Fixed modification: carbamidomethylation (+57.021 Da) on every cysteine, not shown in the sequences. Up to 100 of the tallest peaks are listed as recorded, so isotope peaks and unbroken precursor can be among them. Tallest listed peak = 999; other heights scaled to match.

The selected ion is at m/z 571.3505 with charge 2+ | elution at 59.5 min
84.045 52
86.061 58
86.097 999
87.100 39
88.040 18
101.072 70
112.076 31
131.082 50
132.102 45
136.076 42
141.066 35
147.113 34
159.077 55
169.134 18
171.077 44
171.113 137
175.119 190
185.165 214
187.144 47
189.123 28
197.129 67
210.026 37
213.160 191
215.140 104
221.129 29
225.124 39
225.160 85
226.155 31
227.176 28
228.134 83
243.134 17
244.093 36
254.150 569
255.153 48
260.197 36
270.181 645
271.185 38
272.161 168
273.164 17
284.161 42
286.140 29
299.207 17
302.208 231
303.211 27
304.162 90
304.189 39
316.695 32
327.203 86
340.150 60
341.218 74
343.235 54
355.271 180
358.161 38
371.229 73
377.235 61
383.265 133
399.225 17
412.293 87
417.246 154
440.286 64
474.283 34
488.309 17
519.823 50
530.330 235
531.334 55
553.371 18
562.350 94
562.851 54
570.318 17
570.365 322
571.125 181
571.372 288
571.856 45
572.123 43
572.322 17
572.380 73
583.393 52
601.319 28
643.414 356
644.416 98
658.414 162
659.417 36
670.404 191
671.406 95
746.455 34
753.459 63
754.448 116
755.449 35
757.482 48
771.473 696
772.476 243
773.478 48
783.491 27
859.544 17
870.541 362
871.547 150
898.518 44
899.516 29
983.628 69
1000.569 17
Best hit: GTLVQLLLER (high)
Mods: none
Molecular formula: C51H92N14O15
Monoisotopic mass: 1140.6867 Da
Backbone bonds with an ion: 8 of 9
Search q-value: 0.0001
Protein match: Guanylate kinase (gmk, P72648)
Measured neutral mass: 1140.686 Da
Peaks accounted for: 86.097: L/I immonium | 771.473: y6 | 254.150: b3-H2O | 870.541: y7 | 643.414: y5 | 772.476: y6 isotope | 530.330: y4 | 175.119: y1 | 272.161: b3 | 417.246: y3 | 871.547: y7 isotope | 754.448: y6-NH3 | 215.140: internal-TL | 644.416: y5 isotope | 562.350: prec-H2O^2+ | 304.162: y2 | 228.134: internal-VQ | 341.218: internal-LVQ | 371.229: b4 | 101.072: Q immonium | 983.628: y8 | 197.129: internal-TL-H2O | 753.459: y6-H2O | 377.235: y6-H2O^2+ | 531.334: y4 isotope | 159.077: b2 | 343.235: a4 | 562.851: prec-H2O^2+ isotope | 84.045: E-H2O immonium | 131.082: a2 | 255.153: b3-H2O isotope | 773.478: y6 2nd isotope | 187.144: internal-TL-CO | 87.100: L/I immonium isotope | 225.124: internal-LE-H2O | 755.449: y6-NH3 isotope | 141.066: b2-H2O | 227.176: internal-LL | 243.134: internal-LE | 273.164: b3 isotope
Likely co-fragmented peptide: VLVSDSIDQVGIDILK [z=3] - 147.113: y1 | 213.160: b2 | 260.197: y2 | 488.309: y4 | 601.319: b6 | 658.414: y6 | 757.482: y7 | 1000.569: y9

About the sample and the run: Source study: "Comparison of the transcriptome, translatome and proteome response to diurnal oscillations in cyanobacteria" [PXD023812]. Species of origin: Synechocystis sp. PCC 6803 substr. GT-I. Experimental condition: strain: PCC 6803 substrain GT-I; material: cells; medium: BG-11; setting: turbidostat photobioreactor, artificial day-night light regime, 7% CO2. The proteins underwent trypsin digestion. Run on Q Exactive HF, fragmented with HCD.